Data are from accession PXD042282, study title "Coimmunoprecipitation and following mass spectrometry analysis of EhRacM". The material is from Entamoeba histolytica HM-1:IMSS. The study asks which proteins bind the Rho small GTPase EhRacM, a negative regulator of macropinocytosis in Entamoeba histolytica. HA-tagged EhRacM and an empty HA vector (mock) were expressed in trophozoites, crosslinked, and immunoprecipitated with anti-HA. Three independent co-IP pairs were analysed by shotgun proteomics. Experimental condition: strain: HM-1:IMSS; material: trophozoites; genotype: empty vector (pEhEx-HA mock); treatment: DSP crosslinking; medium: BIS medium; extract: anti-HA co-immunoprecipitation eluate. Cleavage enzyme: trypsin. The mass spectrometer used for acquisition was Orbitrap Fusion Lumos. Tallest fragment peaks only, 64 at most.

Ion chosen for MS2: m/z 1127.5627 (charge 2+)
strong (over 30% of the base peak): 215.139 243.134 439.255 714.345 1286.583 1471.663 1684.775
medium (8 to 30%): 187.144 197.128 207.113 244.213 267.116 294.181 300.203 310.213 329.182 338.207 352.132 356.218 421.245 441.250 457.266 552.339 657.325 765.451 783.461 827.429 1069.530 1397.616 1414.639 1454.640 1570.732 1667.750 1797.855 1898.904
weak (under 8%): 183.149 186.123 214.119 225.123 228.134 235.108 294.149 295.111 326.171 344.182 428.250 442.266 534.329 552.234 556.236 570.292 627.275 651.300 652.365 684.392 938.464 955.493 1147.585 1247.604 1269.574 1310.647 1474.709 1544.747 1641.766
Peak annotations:
int. NV-CO: 186.123
int. NV: 214.119
a2: 215.139
b2-H2O: 225.123
int. LN: 228.134
b2: 243.134
y2: 294.181
int. TLN: 329.182
b3-H2O: 338.207
b3: 356.218
int. TLNV: 428.250
b4-H2O: 439.255
y3: 441.250
int. ITLN: 442.266
b4: 457.266
b5-H2O: 552.339
y4: 570.292
y5: 657.325
b6: 684.392
y6: 714.345
b7-H2O: 765.451
b7: 783.461
y7: 827.429
y8-NH3: 938.464
y8: 955.493
y9: 1069.530
y11: 1286.583
y12-NH3: 1397.616
y12: 1414.639
y13-NH3: 1454.640
y13: 1471.663
y14: 1570.732
y15-NH3: 1667.750
y15: 1684.775
y16: 1797.855
y17: 1898.904
ID: EIITLNVGQC(cam)GNQLGSEFFK
Certainty: near certain, 99%
Formula: C99H156N26O32S; Theoretical neutral mass: 2253.1100 Da; Bonds covered: 16 of 19; Species: Entamoeba histolytica; Neutral mass: 2253.111 Da